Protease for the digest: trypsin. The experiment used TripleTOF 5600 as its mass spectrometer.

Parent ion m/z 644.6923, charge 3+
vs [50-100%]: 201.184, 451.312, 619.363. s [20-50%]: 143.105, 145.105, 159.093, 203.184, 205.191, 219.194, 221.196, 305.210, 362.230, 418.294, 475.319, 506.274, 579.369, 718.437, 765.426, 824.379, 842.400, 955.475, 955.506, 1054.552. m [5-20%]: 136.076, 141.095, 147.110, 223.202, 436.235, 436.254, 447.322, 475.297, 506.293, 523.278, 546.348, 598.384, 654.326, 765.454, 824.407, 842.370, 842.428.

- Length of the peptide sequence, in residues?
  The peptide is 13 residues long.

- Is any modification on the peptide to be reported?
  Yes, modified as follows: an iTRAQ 8-plex tag on the N-terminus and an iTRAQ 8-plex tag on K13.

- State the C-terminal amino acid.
  Lysine, symbol K.

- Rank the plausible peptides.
  [iTRAQ8plex]-MSMSTLVLGEGAK[iTRAQ8plex]
Posterior probability: 99%

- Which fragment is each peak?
  y1 at 451.312; y3 at 579.369; y5 at 765.454; b1 at 436.254; b2 at 523.278; b3 at 654.326; b5 at 842.400; b6 at 955.475; b7 at 1054.552; b5-H2O at 824.407; tag ion at 305.210

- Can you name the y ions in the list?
  y1, y3 and y5.

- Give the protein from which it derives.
  Protein AMBP (AMBP, E1CJT2), residues 63 to 75.

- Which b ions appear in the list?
  b1, b2, b3, b5, b6 and b7.